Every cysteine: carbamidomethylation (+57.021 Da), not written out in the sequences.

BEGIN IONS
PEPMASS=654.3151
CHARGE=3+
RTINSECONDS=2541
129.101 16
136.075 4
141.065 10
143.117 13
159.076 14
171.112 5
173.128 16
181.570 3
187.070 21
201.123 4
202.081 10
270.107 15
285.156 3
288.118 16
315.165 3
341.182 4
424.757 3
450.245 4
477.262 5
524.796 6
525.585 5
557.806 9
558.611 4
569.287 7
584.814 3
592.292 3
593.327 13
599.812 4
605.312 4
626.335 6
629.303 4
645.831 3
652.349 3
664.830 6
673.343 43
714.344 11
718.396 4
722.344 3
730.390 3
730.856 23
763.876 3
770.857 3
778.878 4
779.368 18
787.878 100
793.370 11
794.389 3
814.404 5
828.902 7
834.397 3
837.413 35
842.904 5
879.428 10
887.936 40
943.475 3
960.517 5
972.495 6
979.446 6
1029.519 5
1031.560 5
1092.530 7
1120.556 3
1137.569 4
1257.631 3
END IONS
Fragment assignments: 159.076 a2; 173.128 int. TV-CO; 187.070 b2; 201.123 int. TV; 270.107 b3-H2O; 288.118 b3; 315.165 int. TVN; 424.757 y7++; 524.796 y9++; 558.611 y14+++; 584.814 y10-NH3++; 592.292 y15+++; 593.327 y10++; 605.312 y5-NH3; 664.830 y11-NH3++; 673.343 y11++; 718.396 y6-NH3; 722.344 y12-NH3++; 730.856 y12++; 778.878 y13-H2O++; 779.368 y13-NH3++; 787.878 y13++; 828.902 y14-NH3++; 837.413 y14++; 879.428 y15-NH3++; 887.936 y15++; 960.517 y8-NH3; 1031.560 y9-NH3
Call: GETVNDCHAEIISRRGF
Match confidence: 0.99
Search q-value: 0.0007 | Protein: Double-stranded RNA-specific adenosine deaminase (ADAR, P55265) | Position in protein: 903-919 | Residues whose order the peaks leave open: G1-E2, A9-E10, I11-F17

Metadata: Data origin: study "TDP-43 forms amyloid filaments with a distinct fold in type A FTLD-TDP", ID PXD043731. This one is from Homo sapiens. Enzyme: chymotrypsin. Fragmentation: HCD; instrument: Orbitrap Eclipse.